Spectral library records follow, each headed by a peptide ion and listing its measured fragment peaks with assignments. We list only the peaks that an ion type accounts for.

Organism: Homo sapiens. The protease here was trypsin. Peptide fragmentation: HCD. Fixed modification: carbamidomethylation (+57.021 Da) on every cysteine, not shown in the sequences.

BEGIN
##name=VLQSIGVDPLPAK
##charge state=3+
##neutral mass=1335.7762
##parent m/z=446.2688
m/e;RelativeIntensity;assignment
129.103;270;y1-H2O
130.087;81;y1-NH3
141.103;52;int PA-CO
147.114;166;y1
157.098;98;int GV
169.098;84;int PA
183.151;138;int PL-CO
185.093;33;int DP-CO
185.166;149;a2
187.109;68;int VD-CO
198.089;77;int QS-H2O
200.141;35;y2-H2O
201.125;43;y2-NH3
211.146;81;int PL
213.089;23;int DP
213.161;86;b2
215.104;43;int VD
216.099;39;int QS
218.152;103;y2
242.152;78;int LQ
258.147;32;int SIG
263.175;76;y5++
270.183;21;int IGV
272.126;67;int GVD
282.186;61;int LPA
297.194;88;y3-H2O
308.200;23;int PLP
311.174;81;int LQS-H2O
315.205;1000;y3
326.174;25;int DPL
329.184;26;int LQS
341.221;37;b3
357.216;33;int SIGV
369.179;71;int GVDP
379.237;39;int PLPA
410.238;50;b4-H2O
428.295;91;y4
525.344;545;y5
580.348;33;b6-H2O
640.371;95;y6
796.462;46;y8
END
Probability: 99%